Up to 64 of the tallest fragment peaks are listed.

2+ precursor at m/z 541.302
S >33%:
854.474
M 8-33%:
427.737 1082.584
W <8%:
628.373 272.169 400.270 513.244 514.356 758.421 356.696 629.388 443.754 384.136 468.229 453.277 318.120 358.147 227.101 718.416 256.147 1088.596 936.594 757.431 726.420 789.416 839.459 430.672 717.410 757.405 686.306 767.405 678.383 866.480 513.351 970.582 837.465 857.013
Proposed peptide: NIPEDLKPR (99%)
Molecular formula: C47H80N14O15
Monoisotopic mass: 1080.5928 Da
Explained intensity: 62%
Bond coverage: 6 of 8
From protein: Cytoplasmic aconitate hydratase (Aco1, P28271)
Taxon: Mus musculus
Specificity: one end was not made by the enzyme
Interpreted peaks:
227.101: int(PE)
272.169: y2
400.270: y3
427.737: y7^2
513.351: y4
628.373: y5
757.431: y6
854.474: y7

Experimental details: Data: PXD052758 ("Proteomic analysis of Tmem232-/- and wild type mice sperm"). The sample comes from Mus musculus. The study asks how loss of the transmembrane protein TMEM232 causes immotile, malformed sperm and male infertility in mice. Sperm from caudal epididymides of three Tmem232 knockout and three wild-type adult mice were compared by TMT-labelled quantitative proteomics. Sample conditions: material: sperm from caudal epididymis; time: 8 weeks old; multiplexed genotypes: Tmem232 knockout and wild type. The digesting enzyme was trypsin. Acquired on timsTOF Pro. Fragment m/z values are singly charged equivalents where a charge could be assigned, and as recorded otherwise.